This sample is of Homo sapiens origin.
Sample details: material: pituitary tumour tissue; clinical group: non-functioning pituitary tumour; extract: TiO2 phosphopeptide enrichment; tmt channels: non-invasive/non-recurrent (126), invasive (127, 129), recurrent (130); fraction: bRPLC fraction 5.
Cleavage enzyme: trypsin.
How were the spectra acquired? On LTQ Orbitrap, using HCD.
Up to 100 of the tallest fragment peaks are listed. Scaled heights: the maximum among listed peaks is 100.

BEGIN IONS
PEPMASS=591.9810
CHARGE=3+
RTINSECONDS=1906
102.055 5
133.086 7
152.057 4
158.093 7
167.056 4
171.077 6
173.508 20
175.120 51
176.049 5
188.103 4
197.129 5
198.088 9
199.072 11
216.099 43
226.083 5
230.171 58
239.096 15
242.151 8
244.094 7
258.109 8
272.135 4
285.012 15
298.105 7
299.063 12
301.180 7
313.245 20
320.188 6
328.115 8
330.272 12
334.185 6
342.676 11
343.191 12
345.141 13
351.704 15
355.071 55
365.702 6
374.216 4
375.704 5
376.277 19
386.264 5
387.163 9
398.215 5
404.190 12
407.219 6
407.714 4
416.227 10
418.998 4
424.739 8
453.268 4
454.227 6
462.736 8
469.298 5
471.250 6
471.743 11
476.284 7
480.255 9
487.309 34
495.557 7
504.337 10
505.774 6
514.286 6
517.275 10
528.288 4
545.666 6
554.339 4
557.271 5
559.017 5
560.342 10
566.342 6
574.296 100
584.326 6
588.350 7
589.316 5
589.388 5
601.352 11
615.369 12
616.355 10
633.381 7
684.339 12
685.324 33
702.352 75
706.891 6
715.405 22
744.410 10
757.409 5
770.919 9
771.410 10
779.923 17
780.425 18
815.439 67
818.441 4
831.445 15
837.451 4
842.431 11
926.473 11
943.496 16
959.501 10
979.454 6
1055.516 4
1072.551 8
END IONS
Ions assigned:
175.120	y1 +R
404.190	y3 +ND
517.275	y4 +L
574.296	y5 +G
702.352	y6 +Q
815.439	y7 +L
943.496	y8 +Q
1072.551	y9 +E
715.405	y10(2+) +K(+229.16)
779.923	y11(2+) +E
216.099	b2 +TN
345.141	b3 +E
351.704	b4(2+) +K(+229.16)
831.445	b5 +E
416.227	b5(2+)
959.501	b6 +Q
480.255	b6(2+)
158.093	y1-17
272.135	y2-18
387.163	y3-17
557.271	y5-17
684.339	y6-18
685.324	y6-17
342.676	y6-18(2+)
926.473	y8-17
1055.516	y9-17
706.891	y10-17(2+)
770.919	y11-18(2+)
771.410	y11-17(2+)
198.088	b2-18
199.072	b2-17
328.115	b3-17
343.191	b4-17(2+)
407.219	b5-18(2+)
407.714	b5-17(2+)
471.250	b6-18(2+)
471.743	b6-17(2+)
528.288	b7-17(2+)
188.103	a2
226.083	internal NE-18
242.151	internal QL
244.094	internal NE
258.109	internal EQ
469.298	internal EK(+229.16)-18
487.309	internal EK(+229.16)
601.352	internal NEK(+229.16)
615.369	internal K(+229.16)EQ
616.355	internal EK(+229.16)E
744.410	internal EK(+229.16)EQ
102.055	immonium E
230.171	cleaved tag
780.425	y11(2+)+i
Top candidate: TNEK(+229.16)EQLQGLNDR
Chance of being right: 0.99
Modifications: a TMT 6/10/11-plex tag on K4
Chemical formula: C70[13C]4H125N22[15N]O27
Explained intensity: 68%
Backbone bonds with an ion: 10 of 12
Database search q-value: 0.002
Organism: Homo sapiens
Residues the ladder does not order: T1-N2, N11-D12